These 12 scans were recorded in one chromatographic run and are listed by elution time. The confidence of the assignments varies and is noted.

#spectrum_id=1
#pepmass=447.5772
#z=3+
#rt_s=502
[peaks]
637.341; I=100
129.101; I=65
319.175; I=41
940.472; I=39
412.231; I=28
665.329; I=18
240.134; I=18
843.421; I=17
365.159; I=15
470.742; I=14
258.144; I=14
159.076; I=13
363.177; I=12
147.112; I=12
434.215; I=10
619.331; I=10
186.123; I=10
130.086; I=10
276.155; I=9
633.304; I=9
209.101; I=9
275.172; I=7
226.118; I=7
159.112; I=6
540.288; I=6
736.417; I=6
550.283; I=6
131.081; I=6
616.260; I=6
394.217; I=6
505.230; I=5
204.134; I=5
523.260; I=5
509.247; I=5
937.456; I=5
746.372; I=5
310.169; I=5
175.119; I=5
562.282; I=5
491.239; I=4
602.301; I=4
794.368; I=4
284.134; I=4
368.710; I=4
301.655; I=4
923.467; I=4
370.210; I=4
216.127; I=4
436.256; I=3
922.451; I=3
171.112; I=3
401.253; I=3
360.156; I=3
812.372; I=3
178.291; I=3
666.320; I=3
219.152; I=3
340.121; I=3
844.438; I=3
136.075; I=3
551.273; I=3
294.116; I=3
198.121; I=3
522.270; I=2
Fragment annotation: {"147.112": "y1+", "276.155": "y2+", "505.230": "y4+", "746.372": "y6+", "843.421": "y7+", "940.472": "y8+", "470.742": "y8++", "401.253": "b4+", "129.101": "y1-H2O+", "130.086": "y1-NH3+", "258.144": "y2-H2O+", "616.260": "y5-NH3+", "922.451": "y8-H2O+", "198.121": "b2-H2O+", "370.210": "internal SGKP", "436.256": "internal PPLQ", "665.329": "internal PPLQNN[Deamidated]"}
Interpretation: KSGKPPLQNN[Deamidated]EK
ID confidence: more likely than not
Other contenders: KSGKPPLQN[Deamidated]NEK (less likely)
These differ only in where the modification sits.

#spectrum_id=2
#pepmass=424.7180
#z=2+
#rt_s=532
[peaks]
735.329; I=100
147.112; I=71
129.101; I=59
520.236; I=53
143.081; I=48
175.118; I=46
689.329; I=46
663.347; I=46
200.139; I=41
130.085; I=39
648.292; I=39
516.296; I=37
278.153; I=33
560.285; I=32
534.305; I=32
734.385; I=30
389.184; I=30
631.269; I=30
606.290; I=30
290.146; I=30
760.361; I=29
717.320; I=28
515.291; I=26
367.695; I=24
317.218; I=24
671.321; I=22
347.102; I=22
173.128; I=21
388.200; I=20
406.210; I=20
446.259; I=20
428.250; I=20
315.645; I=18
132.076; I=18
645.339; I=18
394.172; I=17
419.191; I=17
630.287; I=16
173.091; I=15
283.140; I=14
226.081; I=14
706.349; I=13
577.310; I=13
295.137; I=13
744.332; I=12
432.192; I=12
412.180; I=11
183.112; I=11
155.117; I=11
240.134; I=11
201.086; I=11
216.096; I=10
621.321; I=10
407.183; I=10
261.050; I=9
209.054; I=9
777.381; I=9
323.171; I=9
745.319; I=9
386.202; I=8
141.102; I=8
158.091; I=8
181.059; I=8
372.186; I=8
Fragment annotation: {"147.112": "y1+", "278.153": "y2+", "406.210": "y3+", "577.310": "y4+", "706.349": "y5+", "777.381": "y6+", "143.081": "b2+", "129.101": "y1-H2O+", "130.085": "y1-NH3+", "388.200": "y3-H2O+", "389.184": "y3-NH3+", "560.285": "y4-NH3+", "689.329": "y5-NH3+", "760.361": "y6-NH3+", "372.186": "internal AEK[Carbamyl]"}
Interpretation: AAEK[Carbamyl]QMK
ID confidence: more likely than not
Other contenders: [Carbamyl]-AAEKQMK (less likely)
These differ only in where the modification sits.

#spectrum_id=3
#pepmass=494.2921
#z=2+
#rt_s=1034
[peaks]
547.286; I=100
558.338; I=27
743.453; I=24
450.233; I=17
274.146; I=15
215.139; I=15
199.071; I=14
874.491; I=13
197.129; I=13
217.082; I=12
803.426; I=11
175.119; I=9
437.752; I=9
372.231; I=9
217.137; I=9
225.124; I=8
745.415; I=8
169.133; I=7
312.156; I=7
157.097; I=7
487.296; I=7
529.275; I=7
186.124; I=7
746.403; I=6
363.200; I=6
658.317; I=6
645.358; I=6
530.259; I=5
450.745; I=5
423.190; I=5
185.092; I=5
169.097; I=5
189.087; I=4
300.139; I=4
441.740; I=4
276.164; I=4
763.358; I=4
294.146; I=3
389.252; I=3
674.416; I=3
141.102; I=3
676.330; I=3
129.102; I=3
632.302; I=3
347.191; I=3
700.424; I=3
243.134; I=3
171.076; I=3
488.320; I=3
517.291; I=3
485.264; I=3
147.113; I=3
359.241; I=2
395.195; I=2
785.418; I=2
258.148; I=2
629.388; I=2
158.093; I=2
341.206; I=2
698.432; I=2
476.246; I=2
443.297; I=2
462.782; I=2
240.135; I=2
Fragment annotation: {"175.119": "y1+", "359.241": "y3+", "487.296": "y4+", "558.338": "y5+", "743.453": "y6+", "372.231": "y6++", "874.491": "y7+", "437.752": "y7++", "158.093": "y1-NH3+", "217.137": "a2+"}
Interpretation: IMK[Carbamidomethyl]AQALR
ID confidence: more likely than not

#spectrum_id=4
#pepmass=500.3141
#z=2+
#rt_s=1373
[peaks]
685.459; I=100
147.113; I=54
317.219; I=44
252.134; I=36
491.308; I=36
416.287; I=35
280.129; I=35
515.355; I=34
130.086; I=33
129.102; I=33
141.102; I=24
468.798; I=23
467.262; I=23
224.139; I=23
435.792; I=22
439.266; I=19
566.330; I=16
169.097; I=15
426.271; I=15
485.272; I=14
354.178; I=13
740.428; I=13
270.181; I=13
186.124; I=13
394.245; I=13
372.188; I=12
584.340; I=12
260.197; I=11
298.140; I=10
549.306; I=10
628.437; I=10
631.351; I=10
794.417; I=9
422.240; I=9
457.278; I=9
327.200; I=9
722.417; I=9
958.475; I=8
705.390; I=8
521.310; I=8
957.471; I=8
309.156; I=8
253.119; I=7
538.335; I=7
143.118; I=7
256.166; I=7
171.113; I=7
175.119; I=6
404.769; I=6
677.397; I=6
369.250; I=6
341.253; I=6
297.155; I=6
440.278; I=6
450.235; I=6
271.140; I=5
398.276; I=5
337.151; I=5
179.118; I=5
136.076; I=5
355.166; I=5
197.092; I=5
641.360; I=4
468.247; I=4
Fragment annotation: {"147.113": "y1+", "260.197": "y2+", "317.219": "y3+", "416.287": "y4+", "515.355": "y5+", "628.437": "y6+", "685.459": "y7+", "435.792": "y8++", "372.188": "b3+", "485.272": "b4+", "584.340": "b5+", "740.428": "b7+", "129.102": "y1-H2O+", "130.086": "y1-NH3+", "398.276": "y4-H2O+", "297.155": "b2-H2O+", "298.140": "b2-NH3+", "354.178": "b3-H2O+", "467.262": "b4-H2O+", "468.247": "b4-NH3+", "566.330": "b5-H2O+", "722.417": "b7-H2O+", "457.278": "a4+", "491.308": "p-H2O++", "143.118": "internal GI-CO", "171.113": "internal GI", "256.166": "internal VVG", "270.181": "internal GIV", "369.250": "internal GIVV"}
Interpretation: EK[Carbamidomethyl]GIVVGIK
ID confidence: more likely than not

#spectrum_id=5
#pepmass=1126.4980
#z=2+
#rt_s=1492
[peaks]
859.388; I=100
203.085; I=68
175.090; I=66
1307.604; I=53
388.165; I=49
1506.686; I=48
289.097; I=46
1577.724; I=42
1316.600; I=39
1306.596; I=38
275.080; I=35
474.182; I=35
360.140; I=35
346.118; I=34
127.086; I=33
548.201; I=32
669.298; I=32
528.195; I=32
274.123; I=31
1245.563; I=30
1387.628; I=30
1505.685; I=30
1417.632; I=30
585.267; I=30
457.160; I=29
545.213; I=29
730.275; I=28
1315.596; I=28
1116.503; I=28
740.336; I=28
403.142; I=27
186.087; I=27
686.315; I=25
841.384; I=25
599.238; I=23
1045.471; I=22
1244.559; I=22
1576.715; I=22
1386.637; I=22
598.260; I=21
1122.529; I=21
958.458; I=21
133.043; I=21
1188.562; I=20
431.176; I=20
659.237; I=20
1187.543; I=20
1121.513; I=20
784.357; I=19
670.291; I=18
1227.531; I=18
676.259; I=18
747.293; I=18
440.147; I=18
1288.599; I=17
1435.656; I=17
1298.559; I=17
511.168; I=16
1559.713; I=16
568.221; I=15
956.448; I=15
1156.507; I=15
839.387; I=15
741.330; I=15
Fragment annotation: {"859.388": "y10+", "958.458": "y11+", "1121.513": "y12+", "1306.596": "y14+", "1505.685": "y16+", "1576.715": "y17+", "203.085": "b2+", "274.123": "b3+", "388.165": "b4+", "548.201": "b5+", "676.259": "b6+", "747.293": "b7+", "841.384": "y10-H2O+", "1288.599": "y14-H2O+", "1417.632": "y15-NH3+", "1559.713": "y17-NH3+", "659.237": "b6-NH3+", "730.275": "b7-NH3+", "175.090": "a2+", "346.118": "internal ANC[Carbamidomethyl]", "403.142": "internal NC[Carbamidomethyl]Q", "133.043": "imm. C(cam)", "1307.604": "y14+ isotope", "1506.686": "y16+ isotope"}
Interpretation: AMANC[Carbamidomethyl]QAAQGQYVHTGSSGAAAT
ID confidence: highly likely
Modified residues: carbamidomethylation on C5; Molecular formula: C90H142N30O34S2; Backbone bonds with an ion: 10 of 22; Residues the ladder does not order: A1-M2, A8-Q9, G10-Q11, H14-T23

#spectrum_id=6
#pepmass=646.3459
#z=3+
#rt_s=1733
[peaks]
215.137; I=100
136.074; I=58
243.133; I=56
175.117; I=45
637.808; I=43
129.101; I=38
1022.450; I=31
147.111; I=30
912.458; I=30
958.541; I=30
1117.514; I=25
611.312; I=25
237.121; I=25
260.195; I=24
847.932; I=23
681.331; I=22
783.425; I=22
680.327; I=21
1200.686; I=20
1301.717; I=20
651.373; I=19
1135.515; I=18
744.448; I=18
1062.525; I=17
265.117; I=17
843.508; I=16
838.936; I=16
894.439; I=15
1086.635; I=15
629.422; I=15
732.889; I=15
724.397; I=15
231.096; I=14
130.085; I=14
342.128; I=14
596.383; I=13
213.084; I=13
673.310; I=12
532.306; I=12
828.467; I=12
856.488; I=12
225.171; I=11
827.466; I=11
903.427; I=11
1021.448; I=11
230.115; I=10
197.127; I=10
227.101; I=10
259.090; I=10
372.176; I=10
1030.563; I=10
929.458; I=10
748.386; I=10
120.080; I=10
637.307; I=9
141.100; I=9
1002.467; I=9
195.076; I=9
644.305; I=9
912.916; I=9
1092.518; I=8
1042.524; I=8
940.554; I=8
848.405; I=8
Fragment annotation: {"147.111": "y1+", "260.195": "y2+", "629.422": "y5+", "744.448": "y6+", "843.508": "y7+", "958.541": "y8+", "1086.635": "y9+", "1200.686": "y10+", "1301.717": "y11+", "651.373": "y11++", "732.889": "y12++", "783.425": "y13++", "847.932": "y14++", "912.458": "y15++", "243.133": "b2+", "372.176": "b3+", "129.101": "y1-H2O+", "130.085": "y1-NH3+", "940.554": "y8-H2O+", "724.397": "y12-NH3++", "838.936": "y14-H2O++", "215.137": "a2+", "213.084": "internal ET-H2O", "231.096": "internal ET", "237.121": "internal TY-CO", "259.090": "internal EE", "265.117": "internal TY", "136.074": "imm. Y"}
Interpretation: LEETYTNKDVDK[Carbamidomethyl]ALLK
ID confidence: more likely than not

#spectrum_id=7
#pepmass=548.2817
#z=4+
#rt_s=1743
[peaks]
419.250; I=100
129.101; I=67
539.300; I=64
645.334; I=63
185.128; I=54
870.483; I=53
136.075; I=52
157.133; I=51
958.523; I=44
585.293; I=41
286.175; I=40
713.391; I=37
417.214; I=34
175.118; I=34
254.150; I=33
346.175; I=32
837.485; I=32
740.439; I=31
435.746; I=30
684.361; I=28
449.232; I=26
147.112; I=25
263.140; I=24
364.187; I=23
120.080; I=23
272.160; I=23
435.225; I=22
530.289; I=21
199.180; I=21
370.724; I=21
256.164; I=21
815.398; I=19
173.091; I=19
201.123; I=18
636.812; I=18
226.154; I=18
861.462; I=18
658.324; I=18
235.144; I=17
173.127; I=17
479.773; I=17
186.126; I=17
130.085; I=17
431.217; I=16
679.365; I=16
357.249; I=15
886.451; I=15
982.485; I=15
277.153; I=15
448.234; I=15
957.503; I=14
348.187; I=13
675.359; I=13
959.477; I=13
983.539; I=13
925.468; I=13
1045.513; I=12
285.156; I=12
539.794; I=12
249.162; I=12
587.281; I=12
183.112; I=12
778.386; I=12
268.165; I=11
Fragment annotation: {"175.118": "y1+", "448.234": "y3+", "585.293": "y4+", "684.361": "y5+", "815.398": "y6+", "886.451": "y7+", "185.128": "b2+", "157.133": "a2+"}
Interpretation: IAVISGC[Carbamidomethyl]KNTTSAAMVHC[Carbamidomethyl]LR isolated at M+1
ID confidence: highly likely
Modified residues: carbamidomethylation on C7 and carbamidomethylation on C18; Molecular formula: C90H157N29O28S3; Backbone bonds with an ion: 7 of 19; Residues the ladder does not order: I1-A2, V3-A13, C18-L19

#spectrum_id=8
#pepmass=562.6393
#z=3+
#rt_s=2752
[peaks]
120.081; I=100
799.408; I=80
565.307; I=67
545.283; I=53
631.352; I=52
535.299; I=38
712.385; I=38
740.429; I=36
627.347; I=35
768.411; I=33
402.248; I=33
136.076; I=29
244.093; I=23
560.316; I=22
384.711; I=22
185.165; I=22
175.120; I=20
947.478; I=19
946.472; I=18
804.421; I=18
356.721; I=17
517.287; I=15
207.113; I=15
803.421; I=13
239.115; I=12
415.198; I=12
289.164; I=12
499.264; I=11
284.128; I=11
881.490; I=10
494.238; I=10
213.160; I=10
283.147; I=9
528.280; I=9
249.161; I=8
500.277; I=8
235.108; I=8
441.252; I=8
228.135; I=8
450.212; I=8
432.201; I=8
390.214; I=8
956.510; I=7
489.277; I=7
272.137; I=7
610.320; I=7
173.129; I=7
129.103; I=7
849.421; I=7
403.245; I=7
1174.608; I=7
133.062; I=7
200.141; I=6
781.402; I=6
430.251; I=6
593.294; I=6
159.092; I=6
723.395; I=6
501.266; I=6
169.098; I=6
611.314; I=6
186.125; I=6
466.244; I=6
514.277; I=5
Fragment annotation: {"175.120": "y1+", "289.164": "y2+", "402.248": "y3+", "565.307": "y4+", "712.385": "y5+", "799.408": "y6+", "946.472": "y7+", "213.160": "b2+", "627.347": "b5+", "740.429": "b6+", "272.137": "y2-NH3+", "781.402": "y6-H2O+", "610.320": "b5-NH3+", "723.395": "b6-NH3+", "956.510": "b8-H2O+", "185.165": "a2+", "200.141": "internal NI-CO", "207.113": "internal FS-CO", "228.135": "internal NI", "235.108": "internal FS", "415.198": "internal DK[Carbamidomethyl]N", "528.280": "internal DK[Carbamidomethyl]NI", "560.316": "internal K[Carbamidomethyl]NIF", "120.081": "imm. F", "136.076": "imm. Y", "947.478": "y7+ isotope"}
Interpretation: LVDK[Carbamidomethyl]NIFSFYLNR
ID confidence: more likely than not

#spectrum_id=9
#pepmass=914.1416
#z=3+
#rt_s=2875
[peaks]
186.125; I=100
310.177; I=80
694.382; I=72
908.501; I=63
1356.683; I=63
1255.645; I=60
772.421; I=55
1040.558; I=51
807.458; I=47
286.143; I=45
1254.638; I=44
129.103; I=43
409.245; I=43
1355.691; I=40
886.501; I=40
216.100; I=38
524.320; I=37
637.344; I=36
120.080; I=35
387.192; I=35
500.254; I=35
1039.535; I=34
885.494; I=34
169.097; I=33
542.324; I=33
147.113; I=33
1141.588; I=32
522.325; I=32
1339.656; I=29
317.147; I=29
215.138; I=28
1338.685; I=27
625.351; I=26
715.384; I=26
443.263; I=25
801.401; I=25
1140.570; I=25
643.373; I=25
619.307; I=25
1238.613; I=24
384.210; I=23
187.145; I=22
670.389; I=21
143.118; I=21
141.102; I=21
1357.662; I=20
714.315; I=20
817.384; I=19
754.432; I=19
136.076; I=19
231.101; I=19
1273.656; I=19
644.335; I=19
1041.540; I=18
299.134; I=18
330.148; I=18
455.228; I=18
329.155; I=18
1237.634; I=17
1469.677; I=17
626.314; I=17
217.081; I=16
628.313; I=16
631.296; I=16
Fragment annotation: {"147.113": "y1+", "310.177": "y2+", "409.245": "y3+", "522.325": "y4+", "637.344": "y5+", "694.382": "y6+", "807.458": "y7+", "908.501": "y8+", "1039.535": "y9+", "1254.638": "y11+", "1355.691": "y12+", "443.263": "b4+", "542.324": "b5+", "643.373": "b6+", "772.421": "b7+", "885.494": "b8+", "129.103": "y1-H2O+", "1237.634": "y11-NH3+", "619.307": "y11-NH3++", "1338.685": "y12-NH3+", "1140.570": "y21-H2O++", "524.320": "b5-H2O+", "628.313": "b12-NH3++", "143.118": "a2+", "187.145": "internal TI-CO", "215.138": "internal TI", "216.100": "internal TN", "217.081": "internal DT", "299.134": "internal TNT-H2O", "317.147": "internal TNT", "136.076": "imm. Y", "1255.645": "y11+ isotope"}
Interpretation: GIK[Carbamidomethyl]SVTELNGDTITNTMTLGDIVYK
ID confidence: about even
Other contenders: [Carbamidomethyl]-GIKSVTELNGDTITNTMTLGDIVYK (less likely)
These differ only in where the modification sits.

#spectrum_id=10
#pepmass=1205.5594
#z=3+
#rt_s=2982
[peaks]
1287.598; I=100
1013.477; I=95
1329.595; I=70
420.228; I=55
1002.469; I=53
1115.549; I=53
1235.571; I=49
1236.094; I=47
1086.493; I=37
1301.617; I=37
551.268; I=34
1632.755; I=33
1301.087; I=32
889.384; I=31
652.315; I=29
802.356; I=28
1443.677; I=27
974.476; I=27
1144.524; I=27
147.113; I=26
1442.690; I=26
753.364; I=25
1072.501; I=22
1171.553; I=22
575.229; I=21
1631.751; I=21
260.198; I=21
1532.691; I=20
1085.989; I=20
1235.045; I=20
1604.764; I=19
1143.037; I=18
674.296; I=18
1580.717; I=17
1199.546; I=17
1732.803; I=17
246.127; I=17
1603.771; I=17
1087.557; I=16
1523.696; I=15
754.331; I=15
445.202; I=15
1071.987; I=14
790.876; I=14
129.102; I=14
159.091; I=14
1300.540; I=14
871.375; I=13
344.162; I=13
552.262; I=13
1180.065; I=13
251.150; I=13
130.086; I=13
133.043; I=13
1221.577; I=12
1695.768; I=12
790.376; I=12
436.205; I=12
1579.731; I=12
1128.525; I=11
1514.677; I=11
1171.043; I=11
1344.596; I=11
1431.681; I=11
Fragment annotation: {"147.113": "y1+", "260.198": "y2+", "420.228": "y3+", "551.268": "y4+", "652.315": "y5+", "753.364": "y6+", "1013.477": "y8+", "1144.524": "y9+", "1329.595": "y11+", "1442.690": "y12+", "1579.731": "y13+", "790.376": "y13++", "575.229": "b4+", "674.296": "b5+", "802.356": "b6+", "889.384": "b7+", "445.202": "b7++", "1002.469": "b8+", "1115.549": "b9+", "1287.598": "b11+", "1344.596": "b12+", "1532.691": "b14+", "1631.751": "b15+", "1732.803": "b16+", "1085.989": "b19++", "1171.043": "b21++", "129.102": "y1-H2O+", "130.086": "y1-NH3+", "871.375": "b7-H2O+", "1514.677": "b14-H2O+", "133.043": "a1+", "974.476": "a8+", "1087.557": "a9+", "1603.771": "a15+", "251.150": "internal HL", "159.091": "imm. W", "790.876": "y13++ isotope", "1086.493": "b19++ isotope", "1171.553": "b21++ isotope", "1604.764": "a15+ isotope", "1632.755": "b15+ isotope"}
Interpretation: C[Carbamidomethyl]REEVQSILGDGTSVTWDHLGQMPYTTMC[Carbamidomethyl]IK isolated at M+2
ID confidence: almost certain
Modified residues: carbamidomethylation on C1 and carbamidomethylation on C29; Molecular formula: C153H242N42O51S4; Backbone bonds with an ion: 23 of 30; Residues the ladder does not order: C1-E4, G10-D11, T13-S14, W17-D18, P24-Y25

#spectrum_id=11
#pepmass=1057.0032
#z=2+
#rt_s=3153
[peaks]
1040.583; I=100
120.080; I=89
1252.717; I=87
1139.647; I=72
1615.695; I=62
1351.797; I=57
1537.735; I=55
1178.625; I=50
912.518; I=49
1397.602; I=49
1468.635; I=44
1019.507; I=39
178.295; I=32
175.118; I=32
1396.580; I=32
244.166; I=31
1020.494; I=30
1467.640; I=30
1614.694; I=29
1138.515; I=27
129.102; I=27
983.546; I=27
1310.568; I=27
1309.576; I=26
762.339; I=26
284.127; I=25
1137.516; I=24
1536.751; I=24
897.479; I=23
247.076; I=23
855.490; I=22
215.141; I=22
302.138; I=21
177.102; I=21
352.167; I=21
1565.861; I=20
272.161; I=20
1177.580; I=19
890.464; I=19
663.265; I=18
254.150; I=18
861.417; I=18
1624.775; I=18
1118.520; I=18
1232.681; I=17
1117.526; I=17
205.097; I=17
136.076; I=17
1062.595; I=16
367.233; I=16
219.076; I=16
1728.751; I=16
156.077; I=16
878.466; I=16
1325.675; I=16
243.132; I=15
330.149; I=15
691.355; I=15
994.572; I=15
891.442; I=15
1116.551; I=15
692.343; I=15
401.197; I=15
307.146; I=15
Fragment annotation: -
Interpretation: none found

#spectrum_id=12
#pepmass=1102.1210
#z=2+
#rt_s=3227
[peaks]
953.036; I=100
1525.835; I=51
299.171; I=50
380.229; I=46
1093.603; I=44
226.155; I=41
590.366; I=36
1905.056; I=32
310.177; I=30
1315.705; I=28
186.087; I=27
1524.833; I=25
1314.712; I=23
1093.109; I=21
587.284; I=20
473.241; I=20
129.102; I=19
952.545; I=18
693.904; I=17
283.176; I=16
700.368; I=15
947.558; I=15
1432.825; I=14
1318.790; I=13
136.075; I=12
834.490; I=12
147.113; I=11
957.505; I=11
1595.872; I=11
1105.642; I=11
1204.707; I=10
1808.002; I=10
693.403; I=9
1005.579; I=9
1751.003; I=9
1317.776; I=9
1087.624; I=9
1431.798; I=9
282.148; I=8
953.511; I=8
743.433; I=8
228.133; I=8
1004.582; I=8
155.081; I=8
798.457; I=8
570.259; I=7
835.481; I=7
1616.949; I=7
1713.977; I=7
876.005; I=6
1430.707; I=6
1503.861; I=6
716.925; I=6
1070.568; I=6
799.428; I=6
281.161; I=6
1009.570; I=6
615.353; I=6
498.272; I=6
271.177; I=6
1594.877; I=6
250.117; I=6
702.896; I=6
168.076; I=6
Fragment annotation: {"147.113": "y1+", "310.177": "y2+", "473.241": "y3+", "587.284": "y4+", "700.368": "y5+", "799.428": "y6+", "957.505": "y8+", "1314.712": "y11+", "1524.833": "y13+", "952.545": "y17++", "186.087": "b2+", "299.171": "b3+", "129.102": "y1-H2O+", "570.259": "y4-NH3+", "168.076": "b2-H2O+", "281.161": "b3-H2O+", "282.148": "b3-NH3+", "693.403": "b14-H2O++", "743.433": "b15-NH3++", "271.177": "a3+", "1093.109": "p-NH3++", "283.176": "internal GPK", "380.229": "internal PGPK", "590.366": "internal PGPKPL", "615.353": "internal PFLGTV", "136.075": "imm. Y", "693.904": "b14-H2O++ isotope", "1093.603": "p-NH3++ isotope", "1315.705": "y11+ isotope", "1525.835": "y13+ isotope"}
Interpretation: QGIPGPKPLPFLGTVLNYYK isolated at M+1
ID confidence: almost certain
Modified residues: none; Molecular formula: C107H164N24O26; Backbone bonds with an ion: 11 of 19; Residues the ladder does not order: Q1-G2, P4-K7, P8-L9, P10-L12, G13-T14

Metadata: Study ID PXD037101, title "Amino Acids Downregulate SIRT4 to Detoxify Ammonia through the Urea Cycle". The sample analysed here came from Mus musculus. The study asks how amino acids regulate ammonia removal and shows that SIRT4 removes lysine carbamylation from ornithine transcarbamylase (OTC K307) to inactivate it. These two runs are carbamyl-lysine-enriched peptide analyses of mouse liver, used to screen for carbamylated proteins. Recorded for this sample: material: liver; extract: carbamyl-lysine peptide immunoenrichment. Protein digestion was performed with trypsin. Fragment spectra were generated by HCD and measured on Orbitrap Fusion Lumos.